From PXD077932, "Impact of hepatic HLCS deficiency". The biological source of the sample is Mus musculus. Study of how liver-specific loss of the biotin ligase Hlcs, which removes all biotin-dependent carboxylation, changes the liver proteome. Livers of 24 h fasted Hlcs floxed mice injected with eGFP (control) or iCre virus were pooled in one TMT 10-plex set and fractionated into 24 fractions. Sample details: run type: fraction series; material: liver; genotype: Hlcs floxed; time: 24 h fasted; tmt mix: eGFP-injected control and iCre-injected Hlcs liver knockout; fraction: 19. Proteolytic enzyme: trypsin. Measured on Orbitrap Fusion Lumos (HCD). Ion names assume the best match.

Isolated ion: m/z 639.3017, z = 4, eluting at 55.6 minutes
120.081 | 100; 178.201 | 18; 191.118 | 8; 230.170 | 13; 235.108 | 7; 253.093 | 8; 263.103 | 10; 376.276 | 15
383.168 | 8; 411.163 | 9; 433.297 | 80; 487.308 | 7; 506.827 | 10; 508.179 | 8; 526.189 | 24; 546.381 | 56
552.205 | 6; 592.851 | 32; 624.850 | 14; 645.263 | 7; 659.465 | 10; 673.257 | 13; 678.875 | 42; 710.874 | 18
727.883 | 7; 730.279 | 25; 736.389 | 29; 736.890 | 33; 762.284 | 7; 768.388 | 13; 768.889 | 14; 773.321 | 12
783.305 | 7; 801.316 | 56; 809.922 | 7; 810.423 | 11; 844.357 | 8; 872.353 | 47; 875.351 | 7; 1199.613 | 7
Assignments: {"120.081": "imm. F", "230.170": "tag ion", "235.108": "DF-CO internal", "253.093": "HD internal", "263.103": "DF internal", "376.276": "y1", "383.168": "a4", "411.163": "b4", "433.297": "y2", "508.179": "b5-H2O", "526.189": "b5", "546.381": "y3", "592.851": "y9-CH4SO²⁺", "624.850": "y9²⁺", "645.263": "a6", "659.465": "y4", "673.257": "b6", "678.875": "y11-CH4SO²⁺", "710.874": "y11²⁺", "730.279": "b7", "736.389": "y12-CH4SO²⁺", "736.890": "y12-CH4SO²⁺ isotope", "768.388": "y12²⁺", "768.889": "y12²⁺ isotope", "773.321": "a8", "783.305": "b8-H2O", "801.316": "b8", "844.357": "a9", "872.353": "b9"}
Candidates: {"SGEHDFGAAFDGDGDRNM(ox)ILGK(tmt)": "confident, 99%"}
Elemental formula: C105[13C]4H165N30[15N]O38S
Calculated mass: 2553.1757 Da
Intensity explained: 88%
Bonds covered: 13 of 21
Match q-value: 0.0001
Species: Mus musculus